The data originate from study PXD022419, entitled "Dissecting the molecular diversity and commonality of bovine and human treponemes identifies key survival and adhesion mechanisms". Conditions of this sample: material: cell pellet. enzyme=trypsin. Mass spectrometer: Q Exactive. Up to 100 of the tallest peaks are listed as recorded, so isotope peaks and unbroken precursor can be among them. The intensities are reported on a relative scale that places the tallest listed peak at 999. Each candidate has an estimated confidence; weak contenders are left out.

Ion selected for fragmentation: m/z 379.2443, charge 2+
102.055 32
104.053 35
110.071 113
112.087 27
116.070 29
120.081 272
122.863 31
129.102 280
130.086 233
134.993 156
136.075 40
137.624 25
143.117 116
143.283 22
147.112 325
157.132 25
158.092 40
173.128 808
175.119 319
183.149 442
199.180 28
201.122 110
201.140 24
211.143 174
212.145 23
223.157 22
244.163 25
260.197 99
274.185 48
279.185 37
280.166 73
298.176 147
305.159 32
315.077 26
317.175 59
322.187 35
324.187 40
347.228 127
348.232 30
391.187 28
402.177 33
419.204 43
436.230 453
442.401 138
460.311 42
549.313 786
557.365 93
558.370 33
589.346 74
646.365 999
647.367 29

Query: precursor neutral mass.
Evaluating 2 × (m/z − 1.00728) gives 756.474 Da.

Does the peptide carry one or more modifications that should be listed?
No.

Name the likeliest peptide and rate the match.
SLPLSIK - 0.98

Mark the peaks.
129.102 is y1-H2O; 130.086 is y1-NH3; 147.112 is y1; 173.128 is a2; 201.122 is b2; 260.197 is y2; 279.185 is y5^2; 280.166 is b3-H2O; 298.176 is b3; 347.228 is y3; 348.232 is y3 13C; 460.311 is y4; 557.365 is y5; 558.370 is y5 13C

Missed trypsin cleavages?
The peptide contains none.

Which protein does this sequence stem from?
Uncharacterized protein (HMPREF9195_01506, A0AA87NPD5, Treponema medium), residues 462 to 468.